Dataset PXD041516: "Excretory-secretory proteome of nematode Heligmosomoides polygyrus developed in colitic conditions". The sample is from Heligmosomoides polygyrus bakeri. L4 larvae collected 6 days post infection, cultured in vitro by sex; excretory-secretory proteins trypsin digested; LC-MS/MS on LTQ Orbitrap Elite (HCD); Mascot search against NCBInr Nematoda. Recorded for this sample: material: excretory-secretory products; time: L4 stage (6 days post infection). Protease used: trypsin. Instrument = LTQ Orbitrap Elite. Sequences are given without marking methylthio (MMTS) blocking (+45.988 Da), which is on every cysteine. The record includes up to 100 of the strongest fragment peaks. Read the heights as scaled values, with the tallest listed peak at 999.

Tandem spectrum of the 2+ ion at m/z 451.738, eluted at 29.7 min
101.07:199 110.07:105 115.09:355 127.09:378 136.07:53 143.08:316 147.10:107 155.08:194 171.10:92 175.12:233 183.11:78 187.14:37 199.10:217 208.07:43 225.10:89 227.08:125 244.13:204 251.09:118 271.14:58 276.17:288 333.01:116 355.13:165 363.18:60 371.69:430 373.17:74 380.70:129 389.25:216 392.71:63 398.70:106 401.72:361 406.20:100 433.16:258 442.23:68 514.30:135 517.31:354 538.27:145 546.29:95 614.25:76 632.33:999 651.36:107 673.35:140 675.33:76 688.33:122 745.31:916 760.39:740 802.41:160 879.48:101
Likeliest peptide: AAQDQLTR
Estimated probability: 99%
Modified residues: none
Chemical formula: C36H63N13O14
Intensity explained: 45%
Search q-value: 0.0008
Protein's organism: Heligmosomoides polygyrus
Precursor neutral mass: 901.461 Da
Marked peaks: 101.07 -> immonium Q; 115.09 -> a2; 143.08 -> b2; 175.12 -> y1; 271.14 -> b3; 276.17 -> y2; 371.69 -> y6-H2O++; 380.70 -> y6++; 389.25 -> y3; 517.31 -> y4; 632.33 -> y5; 760.39 -> y6